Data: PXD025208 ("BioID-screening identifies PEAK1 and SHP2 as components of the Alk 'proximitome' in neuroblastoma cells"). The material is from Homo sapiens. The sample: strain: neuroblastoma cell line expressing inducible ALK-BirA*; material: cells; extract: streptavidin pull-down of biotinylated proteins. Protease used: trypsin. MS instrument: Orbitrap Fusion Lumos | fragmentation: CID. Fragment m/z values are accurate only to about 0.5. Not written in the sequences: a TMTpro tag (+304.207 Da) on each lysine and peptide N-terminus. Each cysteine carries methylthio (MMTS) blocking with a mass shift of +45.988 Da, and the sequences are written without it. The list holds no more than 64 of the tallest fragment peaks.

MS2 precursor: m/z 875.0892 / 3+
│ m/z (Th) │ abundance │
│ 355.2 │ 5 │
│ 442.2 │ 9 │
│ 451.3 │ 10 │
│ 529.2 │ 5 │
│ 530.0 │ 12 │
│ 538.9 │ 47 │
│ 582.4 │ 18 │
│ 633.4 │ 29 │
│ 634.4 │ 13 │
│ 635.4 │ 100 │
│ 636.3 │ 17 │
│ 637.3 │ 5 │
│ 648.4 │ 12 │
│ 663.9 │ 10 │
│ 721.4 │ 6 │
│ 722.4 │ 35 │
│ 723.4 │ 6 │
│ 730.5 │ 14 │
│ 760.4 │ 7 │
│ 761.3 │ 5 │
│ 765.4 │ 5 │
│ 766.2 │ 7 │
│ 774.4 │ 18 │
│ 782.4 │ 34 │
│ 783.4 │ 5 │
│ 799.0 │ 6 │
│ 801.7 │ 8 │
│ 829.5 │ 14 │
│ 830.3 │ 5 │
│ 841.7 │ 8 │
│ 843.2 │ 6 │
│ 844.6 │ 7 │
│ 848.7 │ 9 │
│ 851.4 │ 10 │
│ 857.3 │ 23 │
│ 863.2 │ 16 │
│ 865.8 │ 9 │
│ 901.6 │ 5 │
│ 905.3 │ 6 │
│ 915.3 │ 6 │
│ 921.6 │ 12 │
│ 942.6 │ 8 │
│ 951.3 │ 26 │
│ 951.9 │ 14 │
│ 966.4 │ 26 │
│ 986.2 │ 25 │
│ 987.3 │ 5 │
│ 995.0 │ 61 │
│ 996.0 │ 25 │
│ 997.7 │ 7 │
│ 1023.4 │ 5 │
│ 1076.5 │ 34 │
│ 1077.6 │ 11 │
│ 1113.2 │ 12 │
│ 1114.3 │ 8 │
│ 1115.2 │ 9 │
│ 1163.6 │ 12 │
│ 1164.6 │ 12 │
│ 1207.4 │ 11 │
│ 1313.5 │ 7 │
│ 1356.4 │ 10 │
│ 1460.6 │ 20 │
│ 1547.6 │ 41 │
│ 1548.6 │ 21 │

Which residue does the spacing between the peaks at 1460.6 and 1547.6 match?
A difference of 87.0 is observed; it matches serine (S), residue mass 87.0.

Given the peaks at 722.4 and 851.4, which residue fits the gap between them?
The gap is 129.0, which matches glutamate (E), residue mass 129.0.

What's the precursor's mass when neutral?
Using (m/z − 1.00728) × 3, the mass is 2622.246 Da.

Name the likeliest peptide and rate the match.
1. GSLACPSPTCFSPQESPSK	99%

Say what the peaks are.
y1 451.3 | y7^2 538.9 | y8^2 582.4 | b4 633.4 | b4 isotope 634.4 | y3 635.4 | y3 isotope 636.3 | b10-H2O^2 648.4 | y10-H2O^2 721.4 | y4 722.4 | y4 isotope 723.4 | y10^2 730.5 | b12-H2O^2 765.4 | b12^2 774.4 | b5 782.4 | b5 isotope 783.4 | y12^2 829.5 | y5 851.4 | y14^2 921.6 | b15-H2O^2 942.6 | b15^2 951.3 | b7 966.4 | b16^2 995.0 | y7 1076.5 | y7 isotope 1077.6 | y8 1163.6 | b9 1164.6 | b10 1313.5 | b11 1460.6 | b12 1547.6 | b12 isotope 1548.6

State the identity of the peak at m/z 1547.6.
The peak at m/z 1547.6 is b12: the first 12 residues (GSLACPSPTCFS), charge 1+.

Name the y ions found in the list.
y1, y3, y4, y5, y7, y8, y10, y12 and y14.